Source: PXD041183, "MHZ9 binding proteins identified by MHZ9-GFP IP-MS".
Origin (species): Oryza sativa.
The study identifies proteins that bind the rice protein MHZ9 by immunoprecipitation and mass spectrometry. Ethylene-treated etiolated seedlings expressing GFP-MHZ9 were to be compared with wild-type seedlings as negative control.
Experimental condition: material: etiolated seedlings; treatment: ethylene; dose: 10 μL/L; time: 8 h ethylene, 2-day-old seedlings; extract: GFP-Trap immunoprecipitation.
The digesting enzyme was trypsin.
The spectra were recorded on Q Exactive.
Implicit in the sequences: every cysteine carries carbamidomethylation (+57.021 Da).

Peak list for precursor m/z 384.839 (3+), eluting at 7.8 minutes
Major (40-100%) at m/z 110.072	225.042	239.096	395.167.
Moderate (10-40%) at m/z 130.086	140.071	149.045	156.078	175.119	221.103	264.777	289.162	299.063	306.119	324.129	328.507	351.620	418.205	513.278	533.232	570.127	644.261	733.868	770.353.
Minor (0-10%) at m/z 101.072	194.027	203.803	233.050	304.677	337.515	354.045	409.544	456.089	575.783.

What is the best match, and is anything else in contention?
EHGAPQDENR
Certainty: almost certain

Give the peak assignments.
101.072 (immonium Q) | 110.072 (immonium H) | 175.119 (y1) | 289.162 (y2) | 306.119 (b3-H2O) | 324.129 (b3) | 395.167 (b4) | 418.205 (y3) | 533.232 (y4) | 644.261 (y5-NH3)

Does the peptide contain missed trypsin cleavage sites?
No, none.

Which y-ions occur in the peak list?
y1, y2, y3 and y4.

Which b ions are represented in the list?
b3 and b4.